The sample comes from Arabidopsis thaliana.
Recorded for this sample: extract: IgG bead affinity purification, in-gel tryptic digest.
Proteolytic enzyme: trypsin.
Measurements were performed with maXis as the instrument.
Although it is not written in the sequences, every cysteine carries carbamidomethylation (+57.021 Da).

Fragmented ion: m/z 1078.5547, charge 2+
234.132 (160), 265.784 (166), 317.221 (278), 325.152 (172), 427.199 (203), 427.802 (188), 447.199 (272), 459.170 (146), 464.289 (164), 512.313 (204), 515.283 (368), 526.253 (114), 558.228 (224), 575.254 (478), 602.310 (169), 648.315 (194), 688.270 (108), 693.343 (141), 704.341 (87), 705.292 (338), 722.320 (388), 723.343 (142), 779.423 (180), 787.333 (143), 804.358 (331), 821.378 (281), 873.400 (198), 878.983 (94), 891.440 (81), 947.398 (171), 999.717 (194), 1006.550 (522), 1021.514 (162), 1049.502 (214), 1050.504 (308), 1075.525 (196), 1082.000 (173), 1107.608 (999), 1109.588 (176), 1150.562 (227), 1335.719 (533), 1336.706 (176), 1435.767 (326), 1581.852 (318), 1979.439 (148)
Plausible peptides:
1. NANFQFVDITGGLSDLFAVK (confident, 99%)
Modified residues: none | Formula: C99H150N24O30 | Theoretical neutral mass: 2155.0950 Da | Error: -0.1 ppm | Bond coverage: 10 of 19 | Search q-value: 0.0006 | Stretches of unproven order: A2-F4, D8-I9, G11-L13, S14-L16, A18-K20
Peak assignments: 317.221: y3, 447.199: b4, 464.289: y4, 558.228: b5-NH3, 575.254: b5, 705.292: b6-NH3, 722.320: b6, 779.423: y7, 804.358: b7-NH3, 821.378: b7, 1006.550: y10, 1021.514: y19 2+, 1049.502: b9, 1107.608: y11, 1150.562: b10, 1335.719: y13, 1581.852: y15